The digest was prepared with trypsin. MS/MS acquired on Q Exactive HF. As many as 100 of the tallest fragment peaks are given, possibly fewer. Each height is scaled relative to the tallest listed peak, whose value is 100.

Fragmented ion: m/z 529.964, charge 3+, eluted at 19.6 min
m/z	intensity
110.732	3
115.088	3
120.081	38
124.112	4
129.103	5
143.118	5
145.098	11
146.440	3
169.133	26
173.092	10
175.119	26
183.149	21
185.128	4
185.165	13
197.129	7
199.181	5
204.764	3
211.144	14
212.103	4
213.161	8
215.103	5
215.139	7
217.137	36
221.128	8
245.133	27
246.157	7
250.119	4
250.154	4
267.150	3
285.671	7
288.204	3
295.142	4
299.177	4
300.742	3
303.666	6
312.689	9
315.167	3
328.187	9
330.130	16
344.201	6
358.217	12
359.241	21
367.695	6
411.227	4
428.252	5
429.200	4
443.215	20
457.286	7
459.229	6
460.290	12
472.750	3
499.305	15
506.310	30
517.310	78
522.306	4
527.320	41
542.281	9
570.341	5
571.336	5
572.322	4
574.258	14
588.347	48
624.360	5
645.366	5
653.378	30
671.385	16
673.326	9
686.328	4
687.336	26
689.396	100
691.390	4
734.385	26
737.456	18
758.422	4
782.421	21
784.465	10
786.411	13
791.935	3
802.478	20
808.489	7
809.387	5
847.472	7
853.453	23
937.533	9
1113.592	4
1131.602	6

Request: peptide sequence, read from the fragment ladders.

With a charge of 3+, the precursor at m/z 529.964 amounts to 1586.870 Da as a neutral molecule.

y ions: C-terminus first, starting mass water plus a proton (19.018):
y1 175.119: +156.101 = R
y2 288.204: +113.085 = L/I
y3 359.241: +71.037 = A
y4 460.290: +101.049 = T
y5 517.310: +57.020 = G
y6 588.347: +71.037 = A
y7 689.396: +101.049 = T
y8 802.478: +113.082 = L/I
y ion 1131.602: +329.124 = residues left unassigned
Delta (MH+ - last y): 456.28 = residues left unassigned

The b series goes from the N-terminus, and its starting value is a proton (1.007):
b2 245.133: +244.126 = a gap that could be F + P, or L/I + M
b3 358.217: +113.084 = L/I
b4 457.286: +99.069 = V
b6 687.336: +230.050 = a mass that would fit D + D
b7 786.411: +99.075 = V

Reading, N- to C-terminus: (244.126 Da)LV(230.050 Da)VLTAGTALR (unresolved stretches are given as masses). Leu and Ile weigh the same, so both are written L.

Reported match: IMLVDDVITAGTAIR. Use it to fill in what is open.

244.126 Da is IM, whose residues add up to 244.125.
230.050 Da is DD, whose residues add up to 230.054.
Its calculated mass is 1586.870 Da, and the precursor gives 1586.870.

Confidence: very strong
Peaks accounted for:
- y7, 689.40
- y5, 517.31
- y6, 588.35
- a2, 217.14
- b2, 245.13
- y1, 175.12
- b6, 687.34
- y3, 359.24
- y8, 802.48
- int LVDD, 443.22
- y7-H2O, 671.39
- int VDD, 330.13
- y5-H2O, 499.31
- b7, 786.41
- int LV-CO, 185.17
- b3, 358.22
- y4, 460.29
- int TA-CO, 145.10
- y8-H2O, 784.47
- int TA, 173.09
- int LVD, 328.19
- int LV, 213.16
- y6-H2O^2, 285.67
- int IT-H2O, 197.13
- b4, 457.29
- int IT, 215.14
- int MLVD, 459.23
- y11, 1131.60
- int MLV, 344.20
- y6-H2O, 570.34
- int VD, 215.10
- int VDDV, 429.20
- y11-H2O, 1113.59
- int AI, 185.13
- y5-H2O^2, 250.15
- y2, 288.20